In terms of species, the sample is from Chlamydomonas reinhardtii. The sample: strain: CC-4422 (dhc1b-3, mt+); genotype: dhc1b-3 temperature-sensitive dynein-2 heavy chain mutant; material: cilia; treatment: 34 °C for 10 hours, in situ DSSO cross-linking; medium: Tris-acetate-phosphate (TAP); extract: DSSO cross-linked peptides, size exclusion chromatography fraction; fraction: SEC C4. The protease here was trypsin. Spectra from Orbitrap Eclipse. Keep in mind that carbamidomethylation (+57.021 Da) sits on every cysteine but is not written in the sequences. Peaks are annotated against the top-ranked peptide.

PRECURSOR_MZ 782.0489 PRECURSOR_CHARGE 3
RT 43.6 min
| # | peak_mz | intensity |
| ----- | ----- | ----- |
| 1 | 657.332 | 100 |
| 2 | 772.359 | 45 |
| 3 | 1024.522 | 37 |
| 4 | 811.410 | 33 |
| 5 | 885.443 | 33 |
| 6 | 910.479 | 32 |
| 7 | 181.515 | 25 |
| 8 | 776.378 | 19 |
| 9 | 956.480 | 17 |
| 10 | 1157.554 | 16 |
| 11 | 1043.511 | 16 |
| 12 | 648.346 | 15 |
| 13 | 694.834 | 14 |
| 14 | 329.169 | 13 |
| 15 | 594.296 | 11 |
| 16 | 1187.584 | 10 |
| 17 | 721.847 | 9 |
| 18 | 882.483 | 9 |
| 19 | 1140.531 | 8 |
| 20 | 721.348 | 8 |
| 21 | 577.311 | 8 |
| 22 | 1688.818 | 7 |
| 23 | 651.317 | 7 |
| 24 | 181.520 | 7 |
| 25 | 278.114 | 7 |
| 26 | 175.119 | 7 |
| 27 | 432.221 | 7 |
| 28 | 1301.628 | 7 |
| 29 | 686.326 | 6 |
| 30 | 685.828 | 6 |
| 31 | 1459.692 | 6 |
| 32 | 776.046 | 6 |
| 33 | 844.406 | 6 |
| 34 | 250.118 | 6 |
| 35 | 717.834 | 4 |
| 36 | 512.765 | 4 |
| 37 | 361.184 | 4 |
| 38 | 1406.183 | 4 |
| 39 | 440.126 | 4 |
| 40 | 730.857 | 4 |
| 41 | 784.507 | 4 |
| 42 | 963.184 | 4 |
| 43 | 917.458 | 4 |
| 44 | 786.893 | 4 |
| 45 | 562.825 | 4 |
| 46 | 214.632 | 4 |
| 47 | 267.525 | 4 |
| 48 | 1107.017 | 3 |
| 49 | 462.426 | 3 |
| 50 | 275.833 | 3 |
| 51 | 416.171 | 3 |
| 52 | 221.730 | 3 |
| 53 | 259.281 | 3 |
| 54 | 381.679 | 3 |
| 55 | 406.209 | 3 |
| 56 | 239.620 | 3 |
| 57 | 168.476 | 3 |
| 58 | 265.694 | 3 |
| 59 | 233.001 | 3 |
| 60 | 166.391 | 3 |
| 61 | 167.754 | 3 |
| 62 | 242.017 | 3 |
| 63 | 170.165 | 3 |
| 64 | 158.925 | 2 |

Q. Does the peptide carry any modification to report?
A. None to report.

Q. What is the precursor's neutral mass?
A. It is 2343.125 Da, since (m/z − 1.00728) × 3 gives that value.

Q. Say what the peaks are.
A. {"175.119": "y1", "361.184": "y3", "432.221": "y4", "657.332": "y6", "329.169": "y6++", "772.359": "y7", "885.443": "y8", "956.480": "y9", "1043.511": "y10", "1157.554": "y11", "717.834": "y13++", "577.311": "b5", "648.346": "b6", "811.410": "b7", "406.209": "b7++", "910.479": "b8", "1024.522": "b9", "512.765": "b9++", "1187.584": "b10", "594.296": "b10++", "1301.628": "b11", "651.317": "b11++", "694.834": "b12++", "1459.692": "b13", "786.893": "b14++", "844.406": "b15++", "1140.531": "y11-NH3", "685.828": "b12-H2O++", "686.326": "b12-NH3++", "721.348": "b13-H2O++", "882.483": "a8", "776.046": "parent-H2O+++", "776.378": "parent-NH3+++", "250.118": "NY-CO internal", "278.114": "NY internal", "721.847": "b13-H2O++ M+1"}

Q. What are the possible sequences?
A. RSLGYAYVNYNSALDPQAADR
Assignment confidence: 99%

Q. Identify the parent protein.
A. Polyadenylate-binding protein (CHLRE_01g039300v5, A0A2K3E7A5), residues 62 to 82; it is shared, with other genes numbering 1.

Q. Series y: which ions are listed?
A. y1, y3, y4, y6, y7, y8, y9, y10, y11 and y13.

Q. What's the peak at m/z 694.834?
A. The signal at m/z 694.834 is annotated b12++: the first 12 residues (RSLGYAYVNYNS), charge 2+.

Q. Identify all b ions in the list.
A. b5, b6, b7, b8, b9, b10, b11, b12, b13, b14 and b15.